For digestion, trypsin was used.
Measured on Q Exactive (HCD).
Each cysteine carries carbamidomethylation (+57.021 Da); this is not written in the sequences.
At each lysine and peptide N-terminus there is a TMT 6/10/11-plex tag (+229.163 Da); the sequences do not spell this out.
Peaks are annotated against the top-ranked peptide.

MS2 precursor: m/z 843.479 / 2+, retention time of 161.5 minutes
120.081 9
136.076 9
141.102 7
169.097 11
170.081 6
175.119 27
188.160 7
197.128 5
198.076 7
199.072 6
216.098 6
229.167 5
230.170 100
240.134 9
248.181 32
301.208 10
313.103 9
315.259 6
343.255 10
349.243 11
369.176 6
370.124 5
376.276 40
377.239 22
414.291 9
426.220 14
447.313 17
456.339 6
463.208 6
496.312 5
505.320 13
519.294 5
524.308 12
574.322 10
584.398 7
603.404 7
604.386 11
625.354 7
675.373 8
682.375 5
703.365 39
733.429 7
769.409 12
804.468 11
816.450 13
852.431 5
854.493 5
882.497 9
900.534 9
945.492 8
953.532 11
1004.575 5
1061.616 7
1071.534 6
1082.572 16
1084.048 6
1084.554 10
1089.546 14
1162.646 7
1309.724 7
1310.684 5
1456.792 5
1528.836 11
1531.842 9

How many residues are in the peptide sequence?
11 residues.

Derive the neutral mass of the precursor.
Neutral mass = 2 × (m/z − 1.00728) = 1684.943 Da.

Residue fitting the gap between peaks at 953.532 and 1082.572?
Difference 129.040, in line with glutamate (E) (residue mass 129.043).

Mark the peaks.
376.276: y1; 505.320: y2; 604.386: y3; 733.429: y4; 804.468: y5; 1004.575: y7; 1061.616: y8; 1162.646: y9; 1309.724: y10; 377.239: b1; 524.308: b2; 625.354: b3; 682.375: b4; 769.409: b5; 882.497: b6; 953.532: b7; 1082.572: b8; 1310.684: b10; 900.534: y6-17; 349.243: a1; 496.312: a2; 854.493: a6; 120.081: imm(F); 230.170: whole tag

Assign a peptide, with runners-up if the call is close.
FFTGSLAEVEK
Posterior probability: 0.99
Other candidates: -

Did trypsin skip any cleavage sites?
None present.

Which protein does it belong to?
E3 ubiquitin-protein ligase TRIM32 (TRIM32, Q13049), residues 205 to 215.